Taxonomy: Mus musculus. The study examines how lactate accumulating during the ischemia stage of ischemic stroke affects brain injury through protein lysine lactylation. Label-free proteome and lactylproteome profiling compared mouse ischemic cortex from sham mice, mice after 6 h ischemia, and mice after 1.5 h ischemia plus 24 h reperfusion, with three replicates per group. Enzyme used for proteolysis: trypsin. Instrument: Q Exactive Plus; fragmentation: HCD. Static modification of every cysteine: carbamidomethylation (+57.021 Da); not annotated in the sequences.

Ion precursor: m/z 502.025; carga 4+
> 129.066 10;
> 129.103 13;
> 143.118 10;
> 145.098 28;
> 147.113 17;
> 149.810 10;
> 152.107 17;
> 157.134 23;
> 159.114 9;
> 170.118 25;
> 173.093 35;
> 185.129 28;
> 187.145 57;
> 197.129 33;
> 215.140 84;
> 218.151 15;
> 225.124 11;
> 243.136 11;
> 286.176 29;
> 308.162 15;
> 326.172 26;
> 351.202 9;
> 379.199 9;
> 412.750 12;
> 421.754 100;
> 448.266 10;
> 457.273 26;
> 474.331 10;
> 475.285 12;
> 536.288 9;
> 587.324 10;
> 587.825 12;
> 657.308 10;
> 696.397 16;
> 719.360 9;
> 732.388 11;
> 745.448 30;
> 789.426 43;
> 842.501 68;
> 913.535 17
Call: IASHSHVK(hib)GLGLDESGLAK
Confidence: 35%
Measured neutral mass: 2004.071 Da
Interpreted peaks:
m/z 129.103: y1-H2O
m/z 147.113: y1
m/z 157.134: a2
m/z 185.129: b2
m/z 218.151: y2
m/z 475.285: y5
m/z 587.324: b11++
m/z 587.825: b11++ iso1
m/z 719.360: y7
m/z 732.388: b7